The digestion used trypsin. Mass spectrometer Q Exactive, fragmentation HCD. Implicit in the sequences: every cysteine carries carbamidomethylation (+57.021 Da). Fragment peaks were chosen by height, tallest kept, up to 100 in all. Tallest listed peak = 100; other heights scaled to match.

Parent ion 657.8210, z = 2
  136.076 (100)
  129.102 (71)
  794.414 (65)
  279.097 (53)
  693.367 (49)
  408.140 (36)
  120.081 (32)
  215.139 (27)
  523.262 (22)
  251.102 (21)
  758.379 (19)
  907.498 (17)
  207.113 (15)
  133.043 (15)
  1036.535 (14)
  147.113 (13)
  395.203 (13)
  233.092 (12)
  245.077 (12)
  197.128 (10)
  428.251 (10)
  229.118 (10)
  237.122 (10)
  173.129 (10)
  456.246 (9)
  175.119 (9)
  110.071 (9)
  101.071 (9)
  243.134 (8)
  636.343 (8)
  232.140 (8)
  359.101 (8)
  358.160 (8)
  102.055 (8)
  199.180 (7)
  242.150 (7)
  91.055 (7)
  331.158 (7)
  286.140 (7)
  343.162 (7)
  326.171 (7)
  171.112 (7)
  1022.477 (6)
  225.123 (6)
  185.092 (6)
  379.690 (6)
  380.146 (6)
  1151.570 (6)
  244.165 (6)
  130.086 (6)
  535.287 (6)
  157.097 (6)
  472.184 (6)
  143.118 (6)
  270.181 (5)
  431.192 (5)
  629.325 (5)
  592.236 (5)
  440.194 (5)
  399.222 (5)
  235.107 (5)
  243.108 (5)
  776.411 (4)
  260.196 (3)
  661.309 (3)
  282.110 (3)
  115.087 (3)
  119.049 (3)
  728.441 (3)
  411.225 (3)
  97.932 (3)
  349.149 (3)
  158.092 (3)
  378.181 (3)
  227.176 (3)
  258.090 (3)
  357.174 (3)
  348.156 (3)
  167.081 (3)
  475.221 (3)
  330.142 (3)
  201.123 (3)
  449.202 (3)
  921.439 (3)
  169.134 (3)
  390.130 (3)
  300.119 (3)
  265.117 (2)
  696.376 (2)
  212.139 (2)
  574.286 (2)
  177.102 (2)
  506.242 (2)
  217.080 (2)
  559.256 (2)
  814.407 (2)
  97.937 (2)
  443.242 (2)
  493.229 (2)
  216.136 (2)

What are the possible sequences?
YDELTGIQYGR, 99%

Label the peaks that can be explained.
101.071: imm(Q) | 102.055: imm(E) | 136.076: imm(Y) | 143.118: int(GI-CO) | 158.092: y1-NH3+ | 171.112: int(GI) | 175.119: y1+ | 197.128: int(LT-H2O) | 215.139: int(LT) | 217.080: int(DE-CO) | 225.123: int(EL-H2O) | 232.140: y2+ | 242.150: int(IQ) | 243.134: int(EL) | 245.077: int(DE) | 251.102: a2+ | 279.097: b2+ | 349.149: int(QYG) | 358.160: int(DEL) | 378.181: y3-NH3+ | 380.146: a3+ | 390.130: b3-H2O+ | 395.203: y3+ | 408.140: b3+ | 523.262: y4+ | 636.343: y5+ | 693.367: y6+ | 776.411: y7-H2O+ | 794.414: y7+ | 907.498: y8+ | 1036.535: y9+ | 1151.570: y10+

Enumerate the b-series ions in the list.
b2 and b3.

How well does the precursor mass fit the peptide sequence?
The computed m/z is 657.8199; the error is therefore +1.7 ppm.

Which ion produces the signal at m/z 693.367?
m/z 693.367 corresponds to y6+, i.e. the last 6 residues (GIQYGR), charge 1+.